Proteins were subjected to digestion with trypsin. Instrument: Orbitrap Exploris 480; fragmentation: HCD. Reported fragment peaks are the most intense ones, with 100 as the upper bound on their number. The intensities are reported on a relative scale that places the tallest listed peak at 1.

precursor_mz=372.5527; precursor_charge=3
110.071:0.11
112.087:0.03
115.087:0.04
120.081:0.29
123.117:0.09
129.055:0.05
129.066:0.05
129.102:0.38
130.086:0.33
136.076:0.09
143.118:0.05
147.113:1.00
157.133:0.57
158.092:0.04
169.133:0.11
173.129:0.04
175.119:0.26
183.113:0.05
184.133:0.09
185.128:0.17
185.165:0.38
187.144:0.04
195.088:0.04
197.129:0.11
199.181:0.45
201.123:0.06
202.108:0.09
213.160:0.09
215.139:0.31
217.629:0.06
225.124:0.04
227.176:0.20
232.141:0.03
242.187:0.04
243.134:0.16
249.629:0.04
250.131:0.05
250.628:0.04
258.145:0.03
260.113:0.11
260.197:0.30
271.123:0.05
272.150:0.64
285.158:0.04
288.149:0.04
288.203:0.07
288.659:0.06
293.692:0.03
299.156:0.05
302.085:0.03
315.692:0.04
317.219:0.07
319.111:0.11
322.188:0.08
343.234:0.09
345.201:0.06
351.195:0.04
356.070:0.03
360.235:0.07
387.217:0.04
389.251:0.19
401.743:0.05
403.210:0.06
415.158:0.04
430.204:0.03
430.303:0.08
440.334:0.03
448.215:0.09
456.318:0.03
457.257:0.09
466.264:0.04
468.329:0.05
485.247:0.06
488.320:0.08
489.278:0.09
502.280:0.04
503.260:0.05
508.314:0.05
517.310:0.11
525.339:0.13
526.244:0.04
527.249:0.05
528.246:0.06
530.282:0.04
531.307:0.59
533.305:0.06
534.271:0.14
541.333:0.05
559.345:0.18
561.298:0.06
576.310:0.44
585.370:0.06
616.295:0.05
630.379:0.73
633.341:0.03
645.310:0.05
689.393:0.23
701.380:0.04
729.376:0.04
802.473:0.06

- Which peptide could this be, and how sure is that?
  ALELLSEGRK
Match confidence: 99%
Close rivals: none

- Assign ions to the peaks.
  112.087 -> imm. R-NH3; 129.102 -> y1-H2O; 130.086 -> y1-NH3; 147.113 -> y1; 157.133 -> a2; 185.128 -> b2; 288.659 -> y5 2+; 345.201 -> y6 2+; 360.235 -> y3; 401.743 -> y7 2+; 430.204 -> int(SEGR); 457.257 -> y8-H2O 2+; 466.264 -> y8 2+; 489.278 -> y4; 576.310 -> y5; 689.393 -> y6; 802.473 -> y7

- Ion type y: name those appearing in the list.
  y1, y3, y4, y5, y6, y7 and y8.

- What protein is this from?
  4Fe-4S dicluster domain-containing protein (GQ588_09500, A0A857DHM4), residues 87 to 96.

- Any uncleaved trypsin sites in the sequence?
  Cleavage was missed after R9, for a total of 1.